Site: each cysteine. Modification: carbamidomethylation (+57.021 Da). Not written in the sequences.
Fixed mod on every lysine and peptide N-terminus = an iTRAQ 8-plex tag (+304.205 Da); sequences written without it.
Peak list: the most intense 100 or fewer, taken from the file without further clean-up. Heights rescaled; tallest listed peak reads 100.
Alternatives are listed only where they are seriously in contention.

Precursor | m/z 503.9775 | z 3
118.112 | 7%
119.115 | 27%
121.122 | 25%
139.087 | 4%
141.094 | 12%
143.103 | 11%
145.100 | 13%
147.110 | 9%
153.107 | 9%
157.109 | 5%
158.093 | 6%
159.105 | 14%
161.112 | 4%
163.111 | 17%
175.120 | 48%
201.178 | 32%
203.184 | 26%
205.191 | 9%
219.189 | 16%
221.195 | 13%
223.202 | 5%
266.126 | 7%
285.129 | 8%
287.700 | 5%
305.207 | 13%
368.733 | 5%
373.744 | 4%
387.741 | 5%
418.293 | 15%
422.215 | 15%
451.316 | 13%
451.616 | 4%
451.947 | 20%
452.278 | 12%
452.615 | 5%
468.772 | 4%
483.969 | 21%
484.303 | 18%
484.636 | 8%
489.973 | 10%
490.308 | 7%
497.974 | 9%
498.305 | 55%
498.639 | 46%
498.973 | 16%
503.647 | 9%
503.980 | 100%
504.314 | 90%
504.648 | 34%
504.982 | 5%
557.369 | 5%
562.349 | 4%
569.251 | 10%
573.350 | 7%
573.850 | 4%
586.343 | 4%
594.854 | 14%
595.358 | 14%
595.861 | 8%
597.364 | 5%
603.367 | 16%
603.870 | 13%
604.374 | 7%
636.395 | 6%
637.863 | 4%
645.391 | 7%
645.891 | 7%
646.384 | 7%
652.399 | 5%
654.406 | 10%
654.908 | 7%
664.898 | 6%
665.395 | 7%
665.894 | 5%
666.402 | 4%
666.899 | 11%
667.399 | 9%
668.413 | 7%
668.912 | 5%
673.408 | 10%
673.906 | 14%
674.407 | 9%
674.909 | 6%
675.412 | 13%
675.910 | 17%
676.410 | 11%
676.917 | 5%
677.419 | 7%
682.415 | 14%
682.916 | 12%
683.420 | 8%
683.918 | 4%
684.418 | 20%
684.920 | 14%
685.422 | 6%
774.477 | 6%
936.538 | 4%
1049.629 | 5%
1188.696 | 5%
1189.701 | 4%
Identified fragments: y1 +R at 175.12 | y3++ +KE at 368.73 | y5 +AE at 936.54 | y5++ at 468.77 | b1 +I at 418.29 | b2++ +R at 287.70 | b4 +AE at 774.48 | b4++ at 387.74 | b6++ +KE at 668.41 | y1-H2O at 157.11 | y1-NH3 at 158.09 | b2-NH3 at 557.37 | prec-H2O+++ at 497.97 | prec-NH3+++ at 498.31 | prec+++ at 503.98 | reporter ion at 118.11 | reporter ion at 119.12 | reporter ion at 121.12 | prec-NH3+++ isotope at 498.64 | prec-NH3+++ 2nd isotope at 498.97 | prec+++ isotope at 504.31 | prec+++ 2nd isotope at 504.65 | prec+++ 3rd isotope at 504.98 | b6++ isotope at 668.91
Best candidate: IRAEKER
How sure: 75%

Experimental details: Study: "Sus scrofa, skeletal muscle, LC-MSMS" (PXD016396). Organism: Sus scrofa domesticus. Muscle lysed in SDS/urea buffer with PMSF, reduced with TCEP, alkylated with iodoacetamide, trypsin digested, iTRAQ 8-plex labelled, pooled and fractionated; nano-LC-MS/MS on an Orbitrap instrument. Digestion was done with trypsin. Instrument used: Orbitrap Fusion. Fragmentation used: HCD.